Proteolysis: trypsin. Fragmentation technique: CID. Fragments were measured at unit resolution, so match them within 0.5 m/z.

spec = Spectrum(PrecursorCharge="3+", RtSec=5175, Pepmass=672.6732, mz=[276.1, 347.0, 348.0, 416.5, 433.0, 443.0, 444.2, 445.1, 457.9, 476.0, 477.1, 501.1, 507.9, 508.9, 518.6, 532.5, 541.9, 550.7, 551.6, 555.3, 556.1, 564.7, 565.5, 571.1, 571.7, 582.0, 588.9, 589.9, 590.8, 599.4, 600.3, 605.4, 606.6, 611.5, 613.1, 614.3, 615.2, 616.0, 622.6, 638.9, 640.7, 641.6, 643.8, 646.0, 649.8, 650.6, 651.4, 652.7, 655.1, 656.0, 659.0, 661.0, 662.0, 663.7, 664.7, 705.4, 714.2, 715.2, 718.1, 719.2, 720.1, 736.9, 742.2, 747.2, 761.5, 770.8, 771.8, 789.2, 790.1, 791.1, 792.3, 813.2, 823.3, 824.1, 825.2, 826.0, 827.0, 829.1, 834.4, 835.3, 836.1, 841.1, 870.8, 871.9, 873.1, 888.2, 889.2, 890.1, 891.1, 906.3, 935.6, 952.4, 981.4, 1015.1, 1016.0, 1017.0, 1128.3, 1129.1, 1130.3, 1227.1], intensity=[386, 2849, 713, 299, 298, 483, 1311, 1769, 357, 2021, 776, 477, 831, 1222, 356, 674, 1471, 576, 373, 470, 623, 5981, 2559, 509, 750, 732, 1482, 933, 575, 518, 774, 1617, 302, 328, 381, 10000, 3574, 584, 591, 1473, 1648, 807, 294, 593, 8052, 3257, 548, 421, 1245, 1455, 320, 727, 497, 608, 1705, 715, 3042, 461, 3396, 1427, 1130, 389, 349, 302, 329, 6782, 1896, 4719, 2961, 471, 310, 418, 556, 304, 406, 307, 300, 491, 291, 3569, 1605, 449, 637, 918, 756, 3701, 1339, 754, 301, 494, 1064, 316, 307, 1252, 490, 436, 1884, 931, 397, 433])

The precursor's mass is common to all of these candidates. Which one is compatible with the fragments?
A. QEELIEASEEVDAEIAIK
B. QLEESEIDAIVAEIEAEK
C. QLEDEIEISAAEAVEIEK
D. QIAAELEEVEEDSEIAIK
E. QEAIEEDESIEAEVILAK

It's B: QLEESEIDAIVAEIEAEK. Matched b and y ions: 4 for A, 16 for B, 7 for C, 2 for D and 3 for E.

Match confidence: 99%
Interpreted peaks:
276.1  y2
347.0  y3
476.0  y4
477.1  y4 isotope
501.1  y9++
507.9  b9++
564.7  b10++
571.1  y5-H2O
614.3  b11++
640.7  b12-H2O++
649.8  b12++
714.2  b13++
718.1  y6
719.2  y6 isotope
770.8  b14++
789.2  y7
790.1  y7 isotope
823.3  y15++
829.1  b7
835.3  b15++
888.2  y8
889.2  y8 isotope
1128.3  b10
1129.1  b10 isotope